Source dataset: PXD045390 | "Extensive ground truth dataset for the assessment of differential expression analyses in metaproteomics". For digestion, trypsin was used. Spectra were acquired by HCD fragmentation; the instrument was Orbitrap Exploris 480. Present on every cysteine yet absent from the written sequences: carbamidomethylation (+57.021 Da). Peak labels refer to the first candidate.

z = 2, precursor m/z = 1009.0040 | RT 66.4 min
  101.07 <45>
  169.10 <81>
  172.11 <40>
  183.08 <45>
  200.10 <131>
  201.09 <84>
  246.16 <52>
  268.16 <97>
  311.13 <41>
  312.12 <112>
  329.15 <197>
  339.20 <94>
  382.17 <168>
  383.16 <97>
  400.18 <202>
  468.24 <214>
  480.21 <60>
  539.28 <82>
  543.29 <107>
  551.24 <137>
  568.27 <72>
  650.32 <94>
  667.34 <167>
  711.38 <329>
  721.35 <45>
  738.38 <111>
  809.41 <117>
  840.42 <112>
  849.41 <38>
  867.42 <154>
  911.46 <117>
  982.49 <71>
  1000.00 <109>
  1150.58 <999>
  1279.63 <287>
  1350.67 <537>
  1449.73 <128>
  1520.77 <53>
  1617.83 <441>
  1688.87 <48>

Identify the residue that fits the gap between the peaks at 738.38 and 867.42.
The peaks are 129.04 apart, matching glutamate (E) with residue mass 129.04.

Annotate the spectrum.
y2 +AR	246.16
y5 +PAE	543.29
y7 +PA	711.38
y8 +E	840.42
y9 +A	911.46
y10 +A	982.49
y12 +PA	1150.58
y13 +E	1279.63
y14 +A	1350.67
y15 +V	1449.73
y16 +A	1520.77
y17 +P	1617.83
y17^2	809.41
b2 +QA	200.10
b3 +E	329.15
b4 +A	400.18
b6 +PA	568.27
b7 +V	667.34
b8 +A	738.38
b9 +E	867.42
b2-NH3	183.08
b3-H2O	311.13
b3-NH3	312.12
b4-H2O	382.17
b4-NH3	383.16
b5-NH3	480.21
b6-NH3	551.24
b7-NH3	650.32
b8-NH3	721.35
b9-H2O	849.41
a1	101.07
a2	172.11
prec-H2O^2	1000.00
internal AP	169.10
internal AE	201.09
internal PAV	268.16
internal APAV	339.20
internal PAVAE	468.24

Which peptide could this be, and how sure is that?
#1 QAEAPAVAEPAAAEPAPAEAR [firm]

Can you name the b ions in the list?
b2, b3, b4, b6, b7, b8 and b9.

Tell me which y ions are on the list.
y2, y5, y7, y8, y9, y10, y12, y13, y14, y15, y16 and y17.

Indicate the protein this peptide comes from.
Translation initiation factor IF-2 (infB, Q1MN39, Rhizobium johnstonii), residues 185 to 205; it is shared, with other genes numbering 1.